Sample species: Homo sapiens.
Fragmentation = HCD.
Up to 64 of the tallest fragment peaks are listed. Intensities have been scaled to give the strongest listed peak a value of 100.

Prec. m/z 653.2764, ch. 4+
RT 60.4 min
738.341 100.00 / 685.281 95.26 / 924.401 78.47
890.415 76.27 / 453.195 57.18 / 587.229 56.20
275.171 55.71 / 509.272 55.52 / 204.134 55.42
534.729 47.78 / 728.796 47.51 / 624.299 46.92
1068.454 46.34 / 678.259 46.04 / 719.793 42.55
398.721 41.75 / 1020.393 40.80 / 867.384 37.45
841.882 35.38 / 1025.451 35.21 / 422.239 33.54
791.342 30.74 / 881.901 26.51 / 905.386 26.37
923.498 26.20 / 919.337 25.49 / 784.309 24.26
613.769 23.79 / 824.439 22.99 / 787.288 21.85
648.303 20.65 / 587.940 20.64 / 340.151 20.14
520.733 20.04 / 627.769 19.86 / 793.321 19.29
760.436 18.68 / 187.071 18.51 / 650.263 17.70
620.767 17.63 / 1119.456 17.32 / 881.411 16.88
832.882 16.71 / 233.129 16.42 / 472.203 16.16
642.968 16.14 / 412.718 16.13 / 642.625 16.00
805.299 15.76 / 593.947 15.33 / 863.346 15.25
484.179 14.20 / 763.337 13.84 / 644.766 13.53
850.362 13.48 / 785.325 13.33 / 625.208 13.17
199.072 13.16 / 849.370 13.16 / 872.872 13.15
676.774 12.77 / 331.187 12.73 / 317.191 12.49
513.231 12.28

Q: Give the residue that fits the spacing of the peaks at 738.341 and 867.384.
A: The step is 129.043; glutamate (E) has residue mass 129.043 and matches it.

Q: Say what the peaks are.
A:
187.07	int(GE)
204.13	y2
275.17	y3
422.24	y4
453.20	b9++
484.18	b5
509.27	y5
513.23	y10++
534.73	b10++
624.30	y6
627.77	b11++
650.26	a7
676.77	b12-NH3++
678.26	b7
685.28	b12++
719.79	b13-H2O++
728.80	b13++
738.34	y7
784.31	b14-H2O++
791.34	b8
793.32	b14++
849.37	y8-H2O
850.36	y8-NH3
863.35	b16-H2O++
867.38	y8
905.39	b9
924.40	y9
1025.45	y10
1068.45	b10

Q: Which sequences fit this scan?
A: SGSHDGHINYWDSETGENDSFAGK, 99%